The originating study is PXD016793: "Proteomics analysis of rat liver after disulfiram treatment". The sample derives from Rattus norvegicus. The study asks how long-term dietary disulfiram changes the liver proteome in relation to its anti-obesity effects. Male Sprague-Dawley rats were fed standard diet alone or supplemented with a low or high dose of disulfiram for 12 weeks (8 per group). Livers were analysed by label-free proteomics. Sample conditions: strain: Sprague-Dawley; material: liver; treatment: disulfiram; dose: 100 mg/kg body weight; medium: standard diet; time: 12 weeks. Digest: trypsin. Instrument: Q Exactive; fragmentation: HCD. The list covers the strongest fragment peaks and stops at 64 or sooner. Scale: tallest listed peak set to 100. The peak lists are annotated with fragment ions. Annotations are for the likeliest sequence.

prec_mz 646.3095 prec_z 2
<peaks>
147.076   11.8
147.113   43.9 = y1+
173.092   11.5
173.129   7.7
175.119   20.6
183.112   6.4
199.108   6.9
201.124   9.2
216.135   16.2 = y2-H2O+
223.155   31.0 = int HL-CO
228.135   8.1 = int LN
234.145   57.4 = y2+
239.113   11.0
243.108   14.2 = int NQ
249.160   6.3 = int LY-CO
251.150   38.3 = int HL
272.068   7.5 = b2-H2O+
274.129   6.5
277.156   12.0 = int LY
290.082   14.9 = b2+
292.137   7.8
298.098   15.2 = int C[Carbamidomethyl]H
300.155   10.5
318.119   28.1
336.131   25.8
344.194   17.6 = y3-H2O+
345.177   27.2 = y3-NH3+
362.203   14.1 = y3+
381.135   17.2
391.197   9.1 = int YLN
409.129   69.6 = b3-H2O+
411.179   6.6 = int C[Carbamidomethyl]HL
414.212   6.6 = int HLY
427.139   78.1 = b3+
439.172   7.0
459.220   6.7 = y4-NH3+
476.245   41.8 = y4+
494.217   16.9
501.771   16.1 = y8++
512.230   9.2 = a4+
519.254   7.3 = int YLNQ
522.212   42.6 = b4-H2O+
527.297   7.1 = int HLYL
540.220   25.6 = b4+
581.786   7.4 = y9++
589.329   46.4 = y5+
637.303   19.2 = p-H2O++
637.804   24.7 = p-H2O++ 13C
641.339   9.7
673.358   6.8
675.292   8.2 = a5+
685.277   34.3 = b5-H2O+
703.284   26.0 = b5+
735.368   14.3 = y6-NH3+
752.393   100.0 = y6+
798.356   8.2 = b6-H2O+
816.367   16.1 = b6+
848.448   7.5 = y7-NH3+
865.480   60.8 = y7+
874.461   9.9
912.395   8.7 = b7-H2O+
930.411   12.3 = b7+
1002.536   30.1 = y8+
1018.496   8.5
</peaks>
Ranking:
  EC[Carbamidomethyl]HLYLNQSK | 99%
Modified residues: carbamidomethylation on C2 | Molecular formula: C55H86N16O18S | Bond coverage: 9 of 9 | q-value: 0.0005 | Measured neutral mass: 1290.604 Da | Peptide ends: one end was not made by the enzyme